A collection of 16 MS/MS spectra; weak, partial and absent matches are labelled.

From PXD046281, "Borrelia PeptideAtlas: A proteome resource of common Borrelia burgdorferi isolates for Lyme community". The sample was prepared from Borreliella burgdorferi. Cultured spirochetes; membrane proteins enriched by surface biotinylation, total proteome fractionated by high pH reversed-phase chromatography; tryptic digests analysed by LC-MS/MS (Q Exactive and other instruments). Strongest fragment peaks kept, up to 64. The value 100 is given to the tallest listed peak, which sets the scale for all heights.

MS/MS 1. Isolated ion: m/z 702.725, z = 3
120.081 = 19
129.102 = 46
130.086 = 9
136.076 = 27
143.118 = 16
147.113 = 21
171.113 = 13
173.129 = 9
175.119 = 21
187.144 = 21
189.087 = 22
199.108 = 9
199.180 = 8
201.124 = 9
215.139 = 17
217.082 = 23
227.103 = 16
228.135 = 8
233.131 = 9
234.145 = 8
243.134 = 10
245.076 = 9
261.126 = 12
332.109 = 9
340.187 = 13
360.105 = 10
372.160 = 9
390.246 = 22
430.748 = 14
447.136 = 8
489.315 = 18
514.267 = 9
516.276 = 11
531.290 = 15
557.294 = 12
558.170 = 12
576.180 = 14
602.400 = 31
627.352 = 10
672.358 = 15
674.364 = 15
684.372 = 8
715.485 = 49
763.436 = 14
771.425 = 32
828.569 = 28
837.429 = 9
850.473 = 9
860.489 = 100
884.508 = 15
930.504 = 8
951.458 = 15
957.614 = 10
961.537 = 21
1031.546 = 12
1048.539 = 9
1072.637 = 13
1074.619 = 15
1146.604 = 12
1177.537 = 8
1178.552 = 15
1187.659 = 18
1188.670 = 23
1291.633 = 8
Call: TLKDDVVIM[Oxidation]ITPPFTALSK with an M+1 precursor [99%]
Peak annotations:
imm(F): 120.081
y1-H2O+: 129.102
y1-NH3+: 130.086
y1+: 147.113
a2+: 187.144
y4-NH3++: 201.124
b2+: 215.139
y2+: 234.145
y8++: 430.748
internal-PPFTA: 514.267
b9++: 516.276
internal-PPFTAL: 627.352
b6+: 672.358
y7+: 763.436
b7+: 771.425
y8+: 860.489
b8+: 884.508
y9+: 961.537
b9+: 1031.546
y10+: 1074.619

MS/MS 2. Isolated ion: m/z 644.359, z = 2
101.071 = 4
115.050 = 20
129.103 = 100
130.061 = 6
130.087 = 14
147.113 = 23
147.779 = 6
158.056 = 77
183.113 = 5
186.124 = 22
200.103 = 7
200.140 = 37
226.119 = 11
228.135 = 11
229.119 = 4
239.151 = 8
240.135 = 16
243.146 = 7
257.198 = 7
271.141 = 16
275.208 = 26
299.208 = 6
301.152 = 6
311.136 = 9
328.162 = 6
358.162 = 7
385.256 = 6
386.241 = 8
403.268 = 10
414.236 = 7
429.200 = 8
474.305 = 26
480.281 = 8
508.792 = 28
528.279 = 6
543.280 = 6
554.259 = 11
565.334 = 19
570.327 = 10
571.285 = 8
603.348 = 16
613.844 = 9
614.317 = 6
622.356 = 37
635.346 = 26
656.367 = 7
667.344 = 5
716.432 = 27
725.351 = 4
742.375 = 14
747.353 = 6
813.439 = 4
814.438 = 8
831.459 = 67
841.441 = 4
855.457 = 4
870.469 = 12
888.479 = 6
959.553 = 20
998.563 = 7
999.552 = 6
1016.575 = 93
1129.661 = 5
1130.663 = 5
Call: unknown

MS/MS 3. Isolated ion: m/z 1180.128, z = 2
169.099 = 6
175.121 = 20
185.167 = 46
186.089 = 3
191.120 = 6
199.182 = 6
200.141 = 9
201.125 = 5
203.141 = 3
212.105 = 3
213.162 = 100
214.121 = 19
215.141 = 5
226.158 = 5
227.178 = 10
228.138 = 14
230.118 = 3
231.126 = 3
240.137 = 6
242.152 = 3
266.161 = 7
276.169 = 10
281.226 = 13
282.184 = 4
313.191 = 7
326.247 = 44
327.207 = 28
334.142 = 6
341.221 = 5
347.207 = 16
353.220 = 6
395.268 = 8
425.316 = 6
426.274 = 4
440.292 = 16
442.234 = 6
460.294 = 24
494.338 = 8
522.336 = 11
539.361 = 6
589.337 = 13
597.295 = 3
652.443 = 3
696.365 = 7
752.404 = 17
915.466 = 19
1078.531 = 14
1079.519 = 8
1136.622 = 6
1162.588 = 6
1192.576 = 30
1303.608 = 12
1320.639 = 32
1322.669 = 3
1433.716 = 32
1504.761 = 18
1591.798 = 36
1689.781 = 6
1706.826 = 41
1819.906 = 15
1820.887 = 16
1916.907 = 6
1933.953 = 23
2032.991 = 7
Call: VLIVNLDSALQNYYYELATR with an M+1 precursor [90%]
Peak annotations:
y1+: 175.121
a2+: 185.167
internal-LI-CO: 199.182
internal-NL-CO: 200.141
b2+: 213.162
internal-VN: 214.121
internal-LI: 227.178
internal-NL: 228.138
internal-LQ: 242.152
y2+: 276.169
internal-ALQ: 313.191
b3+: 326.247
internal-IVN: 327.207
y3+: 347.207
b4+: 425.316
internal-LIVN: 440.292
internal-VNLD: 442.234
y4+: 460.294
b5-NH3+: 522.336
b5+: 539.361
y5+: 589.337
b6+: 652.443
y6+: 752.404
y7+: 915.466
y8+: 1078.531
y8+ 13C: 1079.519
y9+: 1192.576
y10-NH3+: 1303.608
y10+: 1320.639
y11+: 1433.716
y12+: 1504.761
y13+: 1591.798
y14-NH3+: 1689.781
y14+: 1706.826
y15+: 1819.906
y15+ 13C: 1820.887
y16+: 1933.953

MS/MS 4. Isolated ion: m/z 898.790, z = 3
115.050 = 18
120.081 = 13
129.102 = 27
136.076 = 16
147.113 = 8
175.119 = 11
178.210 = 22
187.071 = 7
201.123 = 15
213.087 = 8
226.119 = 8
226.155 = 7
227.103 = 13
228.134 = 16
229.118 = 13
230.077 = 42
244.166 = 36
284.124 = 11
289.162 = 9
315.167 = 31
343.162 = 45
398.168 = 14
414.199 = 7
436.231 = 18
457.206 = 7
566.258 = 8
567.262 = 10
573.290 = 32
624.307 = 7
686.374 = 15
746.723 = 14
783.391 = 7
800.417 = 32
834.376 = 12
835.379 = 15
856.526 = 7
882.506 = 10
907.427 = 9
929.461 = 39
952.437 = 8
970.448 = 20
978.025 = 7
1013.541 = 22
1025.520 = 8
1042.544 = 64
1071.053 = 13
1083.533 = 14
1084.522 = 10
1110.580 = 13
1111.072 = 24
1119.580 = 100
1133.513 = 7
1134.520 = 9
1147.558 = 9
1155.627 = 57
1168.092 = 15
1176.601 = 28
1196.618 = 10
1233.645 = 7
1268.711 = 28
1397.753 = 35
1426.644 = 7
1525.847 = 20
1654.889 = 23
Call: unknown

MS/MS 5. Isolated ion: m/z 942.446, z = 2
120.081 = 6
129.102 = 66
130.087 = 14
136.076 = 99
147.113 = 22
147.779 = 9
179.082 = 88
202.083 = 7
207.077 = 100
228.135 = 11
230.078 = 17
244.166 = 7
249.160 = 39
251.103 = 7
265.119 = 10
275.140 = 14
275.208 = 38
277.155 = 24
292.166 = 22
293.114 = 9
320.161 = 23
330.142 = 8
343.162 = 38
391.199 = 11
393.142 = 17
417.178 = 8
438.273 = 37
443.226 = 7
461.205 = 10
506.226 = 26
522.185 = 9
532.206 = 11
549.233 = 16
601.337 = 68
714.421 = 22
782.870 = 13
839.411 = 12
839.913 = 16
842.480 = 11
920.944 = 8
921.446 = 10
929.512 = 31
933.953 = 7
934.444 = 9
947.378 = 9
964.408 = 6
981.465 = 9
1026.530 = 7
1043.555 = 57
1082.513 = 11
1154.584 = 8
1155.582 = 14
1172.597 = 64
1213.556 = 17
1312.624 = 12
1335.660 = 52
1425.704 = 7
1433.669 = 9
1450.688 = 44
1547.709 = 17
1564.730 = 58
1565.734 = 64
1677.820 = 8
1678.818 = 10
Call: [Acetyl]-YLNDYENSQIYYKK with an M+1 precursor [99%]
Peak annotations:
y1-H2O+: 129.102
y1-NH3+: 130.087
imm(Y): 136.076
y1+: 147.113
internal-NS: 202.083
internal-LN: 228.135
internal-ND: 230.078
internal-IY-CO: 249.160
internal-YE-CO: 265.119
y2+: 275.208
internal-IY: 277.155
internal-YK: 292.166
internal-YE: 293.114
internal-NSQ: 330.142
internal-LND: 343.162
internal-NDY: 393.142
y3+: 438.273
internal-NSQI: 443.226
internal-LNDY: 506.226
internal-NDYE: 522.185
y4+: 601.337
y5+: 714.421
y12++: 782.870
y13++: 839.411
y13++ 13C: 839.913
y6+: 842.480
y7+: 929.512
y8-NH3+: 1026.530
y8+: 1043.555
y9-H2O+: 1154.584
y9-NH3+: 1155.582
y9+: 1172.597
y10+: 1335.660
y11-NH3+: 1433.669
y11+: 1450.688
y12-NH3+: 1547.709
y12+: 1564.730
y12+ 13C: 1565.734
y13+: 1677.820
y13+ 13C: 1678.818

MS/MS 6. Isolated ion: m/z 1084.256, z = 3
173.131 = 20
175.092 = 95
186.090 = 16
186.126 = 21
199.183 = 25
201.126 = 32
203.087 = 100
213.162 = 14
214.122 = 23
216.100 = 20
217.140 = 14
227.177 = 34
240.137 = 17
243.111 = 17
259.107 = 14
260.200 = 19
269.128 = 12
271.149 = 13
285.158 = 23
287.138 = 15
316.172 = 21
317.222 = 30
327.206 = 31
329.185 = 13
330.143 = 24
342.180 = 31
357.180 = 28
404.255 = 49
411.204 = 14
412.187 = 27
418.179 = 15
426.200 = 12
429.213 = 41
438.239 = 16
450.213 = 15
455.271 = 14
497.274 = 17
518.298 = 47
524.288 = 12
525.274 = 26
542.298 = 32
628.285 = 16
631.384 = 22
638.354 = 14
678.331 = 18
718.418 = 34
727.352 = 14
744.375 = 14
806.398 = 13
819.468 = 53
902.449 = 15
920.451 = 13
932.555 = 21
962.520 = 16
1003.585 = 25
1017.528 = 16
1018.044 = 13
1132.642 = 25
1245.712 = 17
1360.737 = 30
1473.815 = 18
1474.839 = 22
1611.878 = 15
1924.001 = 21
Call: AMLSGANVLILDQPTN[Deamidated]HLDLEAITSLNSGLK with an M+1 precursor [80%] / AMLSGANVLILDQPTNHLDLEAITSLNSGLK with an M+2 precursor [15%]
Peak annotations for the leading candidate:
internal-LS-CO: 173.131
a2+: 175.092
internal-AN: 186.090
internal-NV-CO: 186.126
internal-LI-CO: 199.183
internal-LS: 201.126
b2+: 203.087
internal-VL: 213.162
internal-NV: 214.122
internal-SGA: 216.100
internal-LI: 227.177
internal-GAN: 243.111
internal-NSG: 259.107
y2+: 260.200
internal-ANV: 285.158
b3+: 316.172
y3+: 317.222
internal-NVL: 327.206
internal-LSGA: 329.185
internal-SGAN: 330.143
internal-GANV: 342.180
internal-LDQ: 357.180
y4+: 404.255
y5+: 518.298
b7-NH3+: 628.285
y6+: 631.384
y7+: 718.418
b8-NH3+: 727.352
b8+: 744.375
y8+: 819.468
y9+: 932.555
y18++: 962.520
y10+: 1003.585
y19-H2O++: 1017.528
y19-NH3++: 1018.044
y11+: 1132.642
y12+: 1245.712
y13+: 1360.737
y14+: 1473.815
y14+ 13C: 1474.839
y18+: 1924.001

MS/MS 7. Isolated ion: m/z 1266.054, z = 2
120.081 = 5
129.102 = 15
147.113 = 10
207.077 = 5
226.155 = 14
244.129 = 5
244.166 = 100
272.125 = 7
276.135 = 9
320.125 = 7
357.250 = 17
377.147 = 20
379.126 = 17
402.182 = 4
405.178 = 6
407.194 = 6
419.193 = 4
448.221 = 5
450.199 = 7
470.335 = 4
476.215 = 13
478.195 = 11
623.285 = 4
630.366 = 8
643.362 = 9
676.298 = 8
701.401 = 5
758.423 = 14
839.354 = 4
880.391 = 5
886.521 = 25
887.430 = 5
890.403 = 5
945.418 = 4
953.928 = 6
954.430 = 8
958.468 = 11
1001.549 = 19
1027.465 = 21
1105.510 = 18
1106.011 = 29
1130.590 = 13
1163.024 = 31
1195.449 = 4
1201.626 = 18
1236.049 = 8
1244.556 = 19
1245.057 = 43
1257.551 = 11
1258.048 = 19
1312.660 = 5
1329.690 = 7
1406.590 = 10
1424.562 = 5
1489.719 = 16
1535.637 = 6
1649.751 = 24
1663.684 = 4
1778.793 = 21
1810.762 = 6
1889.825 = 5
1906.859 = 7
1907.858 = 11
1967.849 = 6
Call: [Acetyl]-YNGVFQEC[Carbamidomethyl]C[Carbamidomethyl]QAEDKGAC[Carbamidomethyl]LLPK with an M+2 precursor [85%]
Peak annotations:
imm(F): 120.081
y1-H2O+: 129.102
y1+: 147.113
y2-H2O+: 226.155
internal-DK: 244.129
y2+: 244.166
internal-FQ: 276.135
b2+: 320.125
y3+: 357.250
b3+: 377.147
internal-GAC[Carbamidomethyl]L: 402.182
internal-FQE: 405.178
a4+: 448.221
y4+: 470.335
b4+: 476.215
b5+: 623.285
y5+: 630.366
y6+: 701.401
y7+: 758.423
b7+: 880.391
y8+: 886.521
y16-NH3++: 945.418
y16++: 953.928
y16++ 13C: 954.430
y9+: 1001.549
y17++: 1027.465
y19++: 1105.510
y19++ 13C: 1106.011
y10+: 1130.590
y11+: 1201.626
y12-NH3+: 1312.660
y12+: 1329.690
y13+: 1489.719
y14+: 1649.751
y15+: 1778.793
y16-NH3+: 1889.825
y16+: 1906.859
y16+ 13C: 1907.858

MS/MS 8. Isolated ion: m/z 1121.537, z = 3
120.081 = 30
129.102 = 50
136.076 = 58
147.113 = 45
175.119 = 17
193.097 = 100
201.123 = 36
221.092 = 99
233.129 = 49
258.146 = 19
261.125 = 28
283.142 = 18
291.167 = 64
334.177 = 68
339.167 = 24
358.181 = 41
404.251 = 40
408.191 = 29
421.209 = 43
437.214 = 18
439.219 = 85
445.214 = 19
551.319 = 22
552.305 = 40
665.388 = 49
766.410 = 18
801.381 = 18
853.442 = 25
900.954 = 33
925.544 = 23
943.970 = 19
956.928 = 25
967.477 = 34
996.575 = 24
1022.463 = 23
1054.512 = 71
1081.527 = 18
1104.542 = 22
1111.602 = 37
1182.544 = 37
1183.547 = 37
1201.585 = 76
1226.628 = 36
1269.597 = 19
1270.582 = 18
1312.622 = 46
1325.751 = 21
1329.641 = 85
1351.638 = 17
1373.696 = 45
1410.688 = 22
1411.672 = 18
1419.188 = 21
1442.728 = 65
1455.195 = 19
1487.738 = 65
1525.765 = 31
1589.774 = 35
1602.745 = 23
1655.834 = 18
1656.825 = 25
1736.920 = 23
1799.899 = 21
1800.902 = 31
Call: unidentified

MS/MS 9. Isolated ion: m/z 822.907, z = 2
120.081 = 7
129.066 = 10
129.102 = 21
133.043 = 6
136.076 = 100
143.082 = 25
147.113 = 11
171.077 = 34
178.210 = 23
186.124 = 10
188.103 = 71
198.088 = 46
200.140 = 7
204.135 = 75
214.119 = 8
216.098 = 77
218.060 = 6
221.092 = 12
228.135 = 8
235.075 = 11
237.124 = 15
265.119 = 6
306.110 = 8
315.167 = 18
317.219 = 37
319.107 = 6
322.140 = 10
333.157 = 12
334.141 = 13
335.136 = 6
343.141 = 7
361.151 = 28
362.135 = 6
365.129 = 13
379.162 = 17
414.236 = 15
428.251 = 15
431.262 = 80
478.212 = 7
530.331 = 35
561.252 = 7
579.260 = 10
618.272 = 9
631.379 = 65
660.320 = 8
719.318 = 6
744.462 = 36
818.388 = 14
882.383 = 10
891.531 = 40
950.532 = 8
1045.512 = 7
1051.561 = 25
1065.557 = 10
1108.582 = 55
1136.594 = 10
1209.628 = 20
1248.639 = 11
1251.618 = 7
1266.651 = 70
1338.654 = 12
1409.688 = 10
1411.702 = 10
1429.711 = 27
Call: NTYGTGC[Carbamidomethyl]FLTVNIGK [99%]
Peak annotations:
imm(F): 120.081
y1-H2O+: 129.102
imm(C(cam)): 133.043
imm(Y): 136.076
y1+: 147.113
y2-H2O+: 186.124
a2+: 188.103
b2-H2O+: 198.088
internal-NI-CO: 200.140
y2+: 204.135
internal-VN: 214.119
b2+: 216.098
internal-GC[Carbamidomethyl]: 218.060
internal-YG: 221.092
internal-NI: 228.135
internal-TY-CO: 237.124
internal-TY: 265.119
internal-TVN: 315.167
y3+: 317.219
internal-TGC[Carbamidomethyl]: 319.107
internal-TYG: 322.140
b3-H2O+: 361.151
b3-NH3+: 362.135
internal-GC[Carbamidomethyl]F: 365.129
b3+: 379.162
y4-NH3+: 414.236
internal-LTVN: 428.251
y4+: 431.262
internal-GC[Carbamidomethyl]FL: 478.212
y5+: 530.331
y6+: 631.379
y7+: 744.462
y8+: 891.531
y9+: 1051.561
y10+: 1108.582
y11+: 1209.628
y12-H2O+: 1248.639
y12+: 1266.651
y13-H2O+: 1411.702
y13+: 1429.711

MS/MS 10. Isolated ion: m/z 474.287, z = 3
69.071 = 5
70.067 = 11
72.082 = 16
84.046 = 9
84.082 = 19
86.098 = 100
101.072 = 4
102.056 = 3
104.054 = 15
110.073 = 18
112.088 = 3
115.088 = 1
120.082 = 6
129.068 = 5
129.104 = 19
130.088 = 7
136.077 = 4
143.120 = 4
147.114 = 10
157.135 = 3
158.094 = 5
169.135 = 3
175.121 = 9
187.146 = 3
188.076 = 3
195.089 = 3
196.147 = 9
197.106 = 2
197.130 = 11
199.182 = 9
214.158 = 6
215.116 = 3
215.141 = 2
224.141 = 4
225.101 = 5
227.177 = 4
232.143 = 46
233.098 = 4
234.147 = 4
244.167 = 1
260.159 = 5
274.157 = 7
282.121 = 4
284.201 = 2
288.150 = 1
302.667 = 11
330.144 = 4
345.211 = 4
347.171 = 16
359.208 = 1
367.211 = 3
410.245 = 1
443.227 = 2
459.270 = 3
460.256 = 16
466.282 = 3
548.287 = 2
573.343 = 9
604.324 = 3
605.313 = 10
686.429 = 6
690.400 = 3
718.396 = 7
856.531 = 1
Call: QIVSHGIIILN[Deamidated]GR [99%]
Peak annotations:
imm(V): 72.082
imm(Q-NH3): 84.046
imm(L/I): 86.098
a1+: 101.072
imm(H): 110.073
imm(R-NH3): 112.088
y1-NH3+: 158.094
y1+: 175.121
internal-HG: 195.089
internal-SH-CO: 197.106
internal-II-CO: 199.182
a2+: 214.158
y2-NH3+: 215.116
b2-H2O+: 224.141
internal-SH: 225.101
internal-II: 227.177
y2+: 232.143
b5-H2O++: 274.157
internal-SHG: 282.121
internal-GII: 284.201
b6-H2O++: 302.667
y3-NH3+: 330.144
y3+: 347.171
b7-H2O++: 359.208
b4-H2O+: 410.245
y4-NH3+: 443.227
y4+: 460.256
b5-NH3+: 548.287
y5+: 573.343
b6-H2O+: 604.324
b6-NH3+: 605.313
y6+: 686.429
b7-NH3+: 718.396
y8+: 856.531

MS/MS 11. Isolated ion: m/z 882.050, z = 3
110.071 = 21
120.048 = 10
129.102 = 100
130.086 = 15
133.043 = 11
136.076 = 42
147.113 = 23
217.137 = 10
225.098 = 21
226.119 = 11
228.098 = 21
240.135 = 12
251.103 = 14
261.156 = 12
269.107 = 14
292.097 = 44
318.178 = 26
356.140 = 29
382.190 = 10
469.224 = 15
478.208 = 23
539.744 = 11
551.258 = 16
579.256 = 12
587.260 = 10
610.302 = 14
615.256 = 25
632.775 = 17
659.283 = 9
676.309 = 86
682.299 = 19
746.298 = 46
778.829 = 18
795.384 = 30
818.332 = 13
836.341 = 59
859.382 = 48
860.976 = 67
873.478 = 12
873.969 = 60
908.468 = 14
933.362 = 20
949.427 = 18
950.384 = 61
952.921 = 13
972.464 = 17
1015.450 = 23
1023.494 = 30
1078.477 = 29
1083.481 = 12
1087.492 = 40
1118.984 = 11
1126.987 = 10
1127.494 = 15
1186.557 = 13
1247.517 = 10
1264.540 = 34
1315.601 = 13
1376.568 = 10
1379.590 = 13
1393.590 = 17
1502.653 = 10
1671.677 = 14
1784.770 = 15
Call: SGM[Oxidation]VSHMIIDYEGEKNC[Carbamidomethyl]PTC[Carbamidomethyl]GNK with an M+1 precursor [99%]
Peak annotations:
imm(H): 110.071
y1-H2O+: 129.102
y1-NH3+: 130.086
imm(C(cam)): 133.043
imm(Y): 136.076
y1+: 147.113
internal-SH: 225.098
b3-CH4SO+: 228.098
y2+: 261.156
internal-HM: 269.107
b3+: 292.097
y3+: 318.178
internal-SHM: 356.140
internal-HMI: 382.190
internal-SHMI: 469.224
y9++: 539.744
b6-CH4SO+: 551.258
y5+: 579.256
a6+: 587.260
b6+: 615.256
y11++: 632.775
y6-NH3+: 659.283
y6+: 676.309
b7-CH4SO+: 682.299
b7+: 746.298
y13++: 778.829
b8-CH4SO+: 795.384
y7-H2O+: 818.332
y7+: 836.341
b8+: 859.382
b9-CH4SO+: 908.468
y8-NH3+: 933.362
y16++: 949.427
y8+: 950.384
b9+: 972.464
b10-CH4SO+: 1023.494
y9+: 1078.477
b10+: 1087.492
y19++: 1126.987
y19++ 13C: 1127.494
b11-CH4SO+: 1186.557
y11-NH3+: 1247.517
y11+: 1264.540
b12-CH4SO+: 1315.601
y12-NH3+: 1376.568
b12+: 1379.590
y12+: 1393.590
y14+: 1671.677
y15+: 1784.770

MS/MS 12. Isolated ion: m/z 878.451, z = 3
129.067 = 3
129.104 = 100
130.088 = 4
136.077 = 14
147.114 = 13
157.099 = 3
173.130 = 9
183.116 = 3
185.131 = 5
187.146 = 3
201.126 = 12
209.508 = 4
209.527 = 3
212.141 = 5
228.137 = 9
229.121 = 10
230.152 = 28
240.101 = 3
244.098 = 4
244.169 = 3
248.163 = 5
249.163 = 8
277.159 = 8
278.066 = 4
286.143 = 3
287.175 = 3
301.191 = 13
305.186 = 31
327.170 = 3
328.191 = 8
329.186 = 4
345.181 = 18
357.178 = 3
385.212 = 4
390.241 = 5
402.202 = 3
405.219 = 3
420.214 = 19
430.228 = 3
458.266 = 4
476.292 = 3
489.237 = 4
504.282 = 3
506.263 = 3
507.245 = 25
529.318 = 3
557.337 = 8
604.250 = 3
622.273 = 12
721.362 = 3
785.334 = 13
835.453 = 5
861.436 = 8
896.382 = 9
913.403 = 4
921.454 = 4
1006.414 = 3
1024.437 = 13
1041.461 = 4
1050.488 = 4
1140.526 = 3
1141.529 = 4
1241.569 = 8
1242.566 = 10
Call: unknown

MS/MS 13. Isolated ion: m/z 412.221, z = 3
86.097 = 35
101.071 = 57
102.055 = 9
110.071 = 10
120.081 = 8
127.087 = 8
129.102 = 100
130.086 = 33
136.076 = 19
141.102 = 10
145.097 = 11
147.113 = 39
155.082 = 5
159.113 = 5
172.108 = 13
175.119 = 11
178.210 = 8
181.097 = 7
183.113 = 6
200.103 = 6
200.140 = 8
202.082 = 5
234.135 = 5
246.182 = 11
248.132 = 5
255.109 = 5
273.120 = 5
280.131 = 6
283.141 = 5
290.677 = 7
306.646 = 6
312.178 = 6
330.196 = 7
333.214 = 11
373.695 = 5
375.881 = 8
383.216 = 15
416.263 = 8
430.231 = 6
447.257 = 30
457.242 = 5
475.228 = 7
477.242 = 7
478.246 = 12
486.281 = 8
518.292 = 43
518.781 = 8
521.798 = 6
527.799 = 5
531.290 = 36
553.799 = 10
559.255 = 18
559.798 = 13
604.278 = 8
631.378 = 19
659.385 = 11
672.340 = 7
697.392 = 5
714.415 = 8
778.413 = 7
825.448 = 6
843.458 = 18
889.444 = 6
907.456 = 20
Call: not identified

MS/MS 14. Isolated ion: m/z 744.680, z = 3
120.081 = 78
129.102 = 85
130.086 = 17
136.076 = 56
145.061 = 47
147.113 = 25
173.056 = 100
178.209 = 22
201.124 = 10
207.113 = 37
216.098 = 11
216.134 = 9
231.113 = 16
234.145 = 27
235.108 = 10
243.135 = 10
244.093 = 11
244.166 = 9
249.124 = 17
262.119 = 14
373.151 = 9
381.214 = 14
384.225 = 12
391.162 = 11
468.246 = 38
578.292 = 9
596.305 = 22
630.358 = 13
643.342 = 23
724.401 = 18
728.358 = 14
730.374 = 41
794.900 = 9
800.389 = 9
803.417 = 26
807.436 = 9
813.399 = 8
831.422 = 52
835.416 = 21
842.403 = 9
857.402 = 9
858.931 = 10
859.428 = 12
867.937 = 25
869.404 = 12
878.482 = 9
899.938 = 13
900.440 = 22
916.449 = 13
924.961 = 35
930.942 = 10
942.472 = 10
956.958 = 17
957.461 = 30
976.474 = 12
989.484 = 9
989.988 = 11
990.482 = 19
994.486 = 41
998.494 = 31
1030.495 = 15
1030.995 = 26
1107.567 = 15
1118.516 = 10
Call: [Acetyl]-EFNEAERLEEAM[Oxidation]KQSFSK with an M+1 precursor [90%] / [Acetyl]-EFN[Deamidated]EAERLEEAM[Oxidation]KQSFSK [5%]
Peak annotations for the leading candidate:
imm(F): 120.081
y1-H2O+: 129.102
y1-NH3+: 130.086
y1+: 147.113
y2-H2O+: 216.134
y2+: 234.145
internal-FNE-H2O: 373.151
y3+: 381.214
internal-FNE: 391.162
y4+: 468.246
y5-H2O+: 578.292
y5+: 596.305
y6+: 724.401
y14-CH4SO++: 803.417
y7-CH4SO+: 807.436
y14++: 835.416
y15-CH4SO++: 867.937
y8-CH4SO+: 878.482
y15++: 899.938
y15++ 13C: 900.440
y16-CH4SO++: 924.961
y8+: 942.472
y16++: 956.958
y16++ 13C: 957.461
y17-CH4SO++: 998.494
y17++: 1030.495
y17++ 13C: 1030.995

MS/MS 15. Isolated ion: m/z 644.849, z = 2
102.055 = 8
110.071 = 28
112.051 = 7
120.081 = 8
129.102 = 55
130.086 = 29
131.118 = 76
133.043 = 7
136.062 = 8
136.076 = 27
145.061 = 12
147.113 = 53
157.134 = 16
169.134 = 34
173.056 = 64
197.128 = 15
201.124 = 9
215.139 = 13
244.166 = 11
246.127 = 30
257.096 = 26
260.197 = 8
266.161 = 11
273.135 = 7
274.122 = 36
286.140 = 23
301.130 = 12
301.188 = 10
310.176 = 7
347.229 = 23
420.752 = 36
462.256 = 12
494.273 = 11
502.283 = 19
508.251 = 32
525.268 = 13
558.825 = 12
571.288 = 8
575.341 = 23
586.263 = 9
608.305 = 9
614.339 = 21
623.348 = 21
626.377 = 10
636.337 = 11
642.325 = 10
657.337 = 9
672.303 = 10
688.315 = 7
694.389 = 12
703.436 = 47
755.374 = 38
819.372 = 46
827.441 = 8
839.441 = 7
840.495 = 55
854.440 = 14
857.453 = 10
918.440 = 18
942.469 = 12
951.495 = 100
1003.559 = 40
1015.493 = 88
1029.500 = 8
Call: [Acetyl]-EIYHKLDSIK with an M+1 precursor [90%]
Peak annotations:
imm(E): 102.055
imm(H): 110.071
y1-H2O+: 129.102
y1-NH3+: 130.086
imm(Y): 136.076
y1+: 147.113
y2+: 260.197
y3+: 347.229
y7++: 420.752
y4+: 462.256
internal-HKLD: 494.273
y8++: 502.283
y9++: 558.825
y5+: 575.341
y6+: 703.436
y7+: 840.495
y8+: 1003.559

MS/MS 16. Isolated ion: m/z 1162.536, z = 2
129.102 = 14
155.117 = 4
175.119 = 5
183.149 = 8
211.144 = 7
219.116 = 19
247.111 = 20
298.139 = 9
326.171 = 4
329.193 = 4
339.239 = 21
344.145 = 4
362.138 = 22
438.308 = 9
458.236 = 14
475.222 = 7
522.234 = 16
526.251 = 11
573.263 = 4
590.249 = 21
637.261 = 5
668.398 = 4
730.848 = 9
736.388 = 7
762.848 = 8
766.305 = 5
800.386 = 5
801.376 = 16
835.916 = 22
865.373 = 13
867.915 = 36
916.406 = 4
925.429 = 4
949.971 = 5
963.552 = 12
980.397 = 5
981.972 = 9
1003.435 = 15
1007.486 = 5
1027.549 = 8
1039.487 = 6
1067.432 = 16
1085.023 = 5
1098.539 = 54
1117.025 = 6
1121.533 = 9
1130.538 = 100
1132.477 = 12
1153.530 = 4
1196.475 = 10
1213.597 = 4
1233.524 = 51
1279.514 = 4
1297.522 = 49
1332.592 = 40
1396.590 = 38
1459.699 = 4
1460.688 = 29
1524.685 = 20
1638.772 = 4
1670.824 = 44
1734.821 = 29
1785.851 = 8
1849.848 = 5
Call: M[Oxidation]VDLDPIKVTESDVEDEM[Oxidation]AR [99%]
Peak annotations:
y1+: 175.119
internal-PI-CO: 183.149
internal-PI: 211.144
a2+: 219.116
b2+: 247.111
b3-CH4SO+: 298.139
internal-LDP: 326.171
y3-CH4SO+: 329.193
internal-PIK: 339.239
internal-DLD: 344.145
b3+: 362.138
internal-PIKV: 438.308
y4-CH4SO+: 458.236
b4+: 475.222
y4+: 522.234
b5-CH4SO+: 526.251
y5-CH4SO+: 573.263
b5+: 590.249
y5+: 637.261
internal-PIKVTE: 668.398
y13-CH4SO++: 730.848
b7-CH4SO+: 736.388
y13++: 762.848
y6+: 766.305
b7+: 800.386
y7-CH4SO+: 801.376
y15-CH4SO++: 835.916
y7+: 865.373
y15++: 867.915
y8-CH4SO+: 916.406
y16++: 925.429
y17-CH4SO++: 949.971
b9-CH4SO+: 963.552
y8+: 980.397
y17++: 981.972
y9-CH4SO+: 1003.435
y18-CH4SO++: 1007.486
b9+: 1027.549
y18++: 1039.487
y9+: 1067.432
prec-CH4SO++: 1130.538
y10-CH4SO+: 1132.477
prec-H2O++: 1153.530
y10+: 1196.475
y11-CH4SO+: 1233.524
y11-H2O+: 1279.514
y11+: 1297.522
y12-CH4SO+: 1332.592
y12+: 1396.590
b13+: 1459.699
y13-CH4SO+: 1460.688
y13+: 1524.685
y15-CH4SO+: 1670.824
y15+: 1734.821
y16-CH4SO+: 1785.851
y16+: 1849.848